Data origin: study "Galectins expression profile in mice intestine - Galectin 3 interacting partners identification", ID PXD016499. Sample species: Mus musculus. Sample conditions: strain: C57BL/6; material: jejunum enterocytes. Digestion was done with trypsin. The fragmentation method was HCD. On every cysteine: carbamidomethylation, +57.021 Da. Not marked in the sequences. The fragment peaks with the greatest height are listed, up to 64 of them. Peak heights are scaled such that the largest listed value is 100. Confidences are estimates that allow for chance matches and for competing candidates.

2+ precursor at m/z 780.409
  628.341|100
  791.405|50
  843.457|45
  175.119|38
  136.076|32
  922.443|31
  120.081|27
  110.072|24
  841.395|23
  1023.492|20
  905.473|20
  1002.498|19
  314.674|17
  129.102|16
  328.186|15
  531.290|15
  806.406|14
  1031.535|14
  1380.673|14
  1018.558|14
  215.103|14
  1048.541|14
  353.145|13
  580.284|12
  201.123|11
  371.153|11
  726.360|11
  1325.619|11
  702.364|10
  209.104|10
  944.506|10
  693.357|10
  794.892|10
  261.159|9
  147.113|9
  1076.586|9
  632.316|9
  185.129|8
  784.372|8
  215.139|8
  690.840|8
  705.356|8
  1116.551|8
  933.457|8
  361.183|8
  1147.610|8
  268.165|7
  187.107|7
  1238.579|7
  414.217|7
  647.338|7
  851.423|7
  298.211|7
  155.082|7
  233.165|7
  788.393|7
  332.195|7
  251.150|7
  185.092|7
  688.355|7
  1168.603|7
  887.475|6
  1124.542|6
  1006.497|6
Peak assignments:
129.102,y1-H2O
147.113,y1
155.082,b2
261.159,y2
332.195,y3
353.145,b4-H2O
371.153,b4
1076.586,y10
Rank 1: [+26.0157]-AGDTLSGTCLLIANK - unlikely